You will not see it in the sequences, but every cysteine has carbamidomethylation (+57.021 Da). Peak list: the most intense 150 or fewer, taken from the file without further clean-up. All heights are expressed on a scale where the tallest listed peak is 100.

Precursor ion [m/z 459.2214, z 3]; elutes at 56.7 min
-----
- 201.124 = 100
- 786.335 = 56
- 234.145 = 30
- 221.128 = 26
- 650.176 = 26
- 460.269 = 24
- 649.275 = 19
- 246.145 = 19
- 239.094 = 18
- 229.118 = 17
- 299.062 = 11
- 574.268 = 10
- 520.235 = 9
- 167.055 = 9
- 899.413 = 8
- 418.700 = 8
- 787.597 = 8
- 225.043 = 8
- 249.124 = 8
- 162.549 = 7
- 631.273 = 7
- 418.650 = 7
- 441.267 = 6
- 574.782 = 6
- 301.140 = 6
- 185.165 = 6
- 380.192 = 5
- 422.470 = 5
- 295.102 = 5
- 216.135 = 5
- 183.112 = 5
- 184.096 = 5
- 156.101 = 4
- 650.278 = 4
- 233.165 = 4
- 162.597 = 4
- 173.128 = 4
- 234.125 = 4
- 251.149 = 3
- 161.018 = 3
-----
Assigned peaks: [(234.145, "y2"), (520.235, "y5"), (649.275, "y6"), (786.335, "y7"), (899.413, "y8"), (574.268, "y10 2+"), (229.118, "b2"), (216.135, "y2-H2O"), (631.273, "y6-H2O"), (201.124, "a2"), (221.128, "internal TF-CO"), (249.124, "internal TF"), (251.149, "internal LH"), (380.192, "internal LHE"), (650.278, "y6 isotope")]
Interpretation: DLTFLHEGNDSK, almost certain, 99%
Mods: none
Theoretical neutral mass: 1374.6416 Da
Mass error: +0.6 ppm
Explained intensity: 59%
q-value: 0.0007
Stretches of unproven order: D1-L2, T3-F4, G8-D10, S11-K12

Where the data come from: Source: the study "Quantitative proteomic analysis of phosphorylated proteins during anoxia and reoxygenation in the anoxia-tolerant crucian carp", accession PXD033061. The sample was taken from Carassius carassius. Conditions of this sample: material: brain; extract: phosphopeptides (TiO2 enrichment). The enzyme used for digestion was trypsin. Instrument used: Q Exactive.